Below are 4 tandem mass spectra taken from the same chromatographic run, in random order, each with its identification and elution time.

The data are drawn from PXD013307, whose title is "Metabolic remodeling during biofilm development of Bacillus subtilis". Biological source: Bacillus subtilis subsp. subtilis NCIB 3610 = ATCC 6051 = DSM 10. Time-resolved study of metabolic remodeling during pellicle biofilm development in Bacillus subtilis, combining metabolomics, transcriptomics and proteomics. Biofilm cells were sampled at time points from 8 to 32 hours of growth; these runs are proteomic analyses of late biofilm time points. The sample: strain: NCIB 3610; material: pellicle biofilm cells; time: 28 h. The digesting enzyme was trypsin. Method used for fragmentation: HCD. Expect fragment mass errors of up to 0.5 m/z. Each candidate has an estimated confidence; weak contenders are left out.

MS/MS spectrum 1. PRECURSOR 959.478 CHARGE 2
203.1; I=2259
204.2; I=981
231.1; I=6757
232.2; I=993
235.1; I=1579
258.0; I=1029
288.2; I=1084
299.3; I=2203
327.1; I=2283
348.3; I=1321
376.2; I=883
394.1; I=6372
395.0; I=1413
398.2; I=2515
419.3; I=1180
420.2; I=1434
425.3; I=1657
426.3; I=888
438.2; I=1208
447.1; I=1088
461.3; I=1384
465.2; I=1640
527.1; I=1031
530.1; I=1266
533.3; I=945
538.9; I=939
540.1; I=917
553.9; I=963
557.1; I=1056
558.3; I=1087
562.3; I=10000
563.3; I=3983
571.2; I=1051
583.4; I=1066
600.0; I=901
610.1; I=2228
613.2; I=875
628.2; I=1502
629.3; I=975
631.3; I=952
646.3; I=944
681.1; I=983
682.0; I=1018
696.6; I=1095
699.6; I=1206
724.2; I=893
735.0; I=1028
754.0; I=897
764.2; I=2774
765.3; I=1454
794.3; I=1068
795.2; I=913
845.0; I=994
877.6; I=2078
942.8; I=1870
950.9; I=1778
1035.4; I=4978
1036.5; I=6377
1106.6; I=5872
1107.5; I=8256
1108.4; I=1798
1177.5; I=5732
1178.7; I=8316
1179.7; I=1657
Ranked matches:
1) TEYYALAAGTISDHHIR, 99%
Ions assigned: 203.1 [a2], 231.1 [b2], 288.2 [y2], 376.2 [b3-18], 394.1 [b3], 395.0 [b3 M+1], 425.3 [y3], 553.9 [y10^2+], 557.1 [b4], 562.3 [y4], 563.3 [y4 M+1], 610.1 [b5-18], 628.2 [b5], 764.2 [y6], 765.3 [y6 M+1], 794.3 [b7-18], 877.6 [y7], 1035.4 [y9], 1106.6 [y10], 1177.5 [y11]
Eluted at 35.3 min

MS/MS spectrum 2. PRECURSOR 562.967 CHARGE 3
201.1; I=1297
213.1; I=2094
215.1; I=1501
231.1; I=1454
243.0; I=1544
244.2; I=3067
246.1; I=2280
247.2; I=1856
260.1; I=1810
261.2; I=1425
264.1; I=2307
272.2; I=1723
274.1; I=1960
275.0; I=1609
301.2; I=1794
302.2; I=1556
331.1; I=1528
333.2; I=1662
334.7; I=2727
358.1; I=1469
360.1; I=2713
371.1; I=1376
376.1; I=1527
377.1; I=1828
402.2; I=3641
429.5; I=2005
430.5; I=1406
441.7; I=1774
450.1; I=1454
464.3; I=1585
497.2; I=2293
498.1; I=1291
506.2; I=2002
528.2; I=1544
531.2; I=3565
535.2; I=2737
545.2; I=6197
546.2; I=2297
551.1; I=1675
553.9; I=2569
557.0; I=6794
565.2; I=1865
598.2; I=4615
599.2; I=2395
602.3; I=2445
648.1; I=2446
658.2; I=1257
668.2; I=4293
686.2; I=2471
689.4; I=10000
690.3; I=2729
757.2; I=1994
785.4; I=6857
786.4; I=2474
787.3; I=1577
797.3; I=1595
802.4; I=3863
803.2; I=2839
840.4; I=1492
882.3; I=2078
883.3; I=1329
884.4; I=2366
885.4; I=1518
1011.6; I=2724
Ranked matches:
1) QYTVAIETLHENLR, 99%
Ions assigned: 264.1 [a2], 274.1 [b2-18], 402.2 [y3], 441.7 [y7^2+], 506.2 [y8^2+], 531.2 [y4], 545.2 [b5-18], 546.2 [b5-18 M+1], 557.0 [parent-18^3+], 598.2 [y10^2+], 648.1 [y11^2+], 658.2 [b6-18], 668.2 [y5], 882.3 [y7], 883.3 [y7 M+1], 1011.6 [y8]
Eluted at 38.2 min

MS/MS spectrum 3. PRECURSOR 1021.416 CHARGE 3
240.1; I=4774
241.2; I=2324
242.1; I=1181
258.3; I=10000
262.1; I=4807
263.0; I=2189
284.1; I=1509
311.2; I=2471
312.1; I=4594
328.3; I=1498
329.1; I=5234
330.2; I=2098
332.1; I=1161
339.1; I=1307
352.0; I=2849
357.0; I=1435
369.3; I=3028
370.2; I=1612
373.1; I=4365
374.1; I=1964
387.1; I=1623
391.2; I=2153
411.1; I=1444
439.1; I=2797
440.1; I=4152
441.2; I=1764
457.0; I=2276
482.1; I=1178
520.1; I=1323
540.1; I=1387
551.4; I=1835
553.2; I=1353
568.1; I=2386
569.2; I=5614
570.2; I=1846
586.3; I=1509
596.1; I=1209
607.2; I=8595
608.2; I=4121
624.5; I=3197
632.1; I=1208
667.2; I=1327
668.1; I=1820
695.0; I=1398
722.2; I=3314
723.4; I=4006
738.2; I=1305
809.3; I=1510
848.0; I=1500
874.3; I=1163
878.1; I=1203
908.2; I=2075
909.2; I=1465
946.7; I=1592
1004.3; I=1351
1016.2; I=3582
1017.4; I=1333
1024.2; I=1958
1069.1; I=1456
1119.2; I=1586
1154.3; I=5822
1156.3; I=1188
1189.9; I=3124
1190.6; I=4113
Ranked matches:
1) QAEQEVAASQEHPDEDEFNWDSEEDK, 95%
Ions assigned: 262.1 [y2], 311.2 [b3-18], 329.1 [b3], 391.2 [y3], 439.1 [b4-18], 440.1 [b4-17], 520.1 [y4], 568.1 [b5-18], 586.3 [b5], 607.2 [y5], 608.2 [y5 M+1], 667.2 [b6-18], 722.2 [y6], 738.2 [b7-18], 809.3 [b8-18], 878.1 [y14^2+], 908.2 [y7], 909.2 [y7 M+1], 1004.3 [y8-18], 1069.1 [b19-18^2+], 1154.3 [y19^2+], 1189.9 [y20^2+]
Eluted at 33.6 min

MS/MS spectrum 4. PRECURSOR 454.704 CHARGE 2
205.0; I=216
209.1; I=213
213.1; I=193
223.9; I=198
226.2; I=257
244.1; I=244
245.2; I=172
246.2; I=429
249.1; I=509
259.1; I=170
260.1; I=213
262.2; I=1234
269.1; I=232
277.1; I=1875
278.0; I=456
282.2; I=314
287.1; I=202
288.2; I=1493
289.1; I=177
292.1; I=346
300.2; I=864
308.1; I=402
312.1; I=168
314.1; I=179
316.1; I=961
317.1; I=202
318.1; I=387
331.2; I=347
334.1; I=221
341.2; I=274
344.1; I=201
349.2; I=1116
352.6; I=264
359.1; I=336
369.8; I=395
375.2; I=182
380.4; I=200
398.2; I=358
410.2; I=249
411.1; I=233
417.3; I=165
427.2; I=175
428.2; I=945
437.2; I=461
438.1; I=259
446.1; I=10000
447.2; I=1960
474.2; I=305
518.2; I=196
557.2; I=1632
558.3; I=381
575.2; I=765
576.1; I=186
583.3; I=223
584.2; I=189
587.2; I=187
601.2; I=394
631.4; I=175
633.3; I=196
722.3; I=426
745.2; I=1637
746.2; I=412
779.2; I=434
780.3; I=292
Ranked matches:
1) EGFEPSDK, 99%
Ions assigned: 244.1 [y2-18], 262.2 [y2], 288.2 [y5^2+], 316.1 [b3-18], 331.2 [y3-18], 334.1 [b3], 349.2 [y3], 428.2 [y4-18], 446.1 [y4], 447.2 [y4 M+1], 557.2 [y5-18], 575.2 [y5], 576.1 [y5 M+1], 722.3 [y6], 745.2 [b7-17], 746.2 [b7-17 M+1], 779.2 [y7]
Eluted at 20.2 min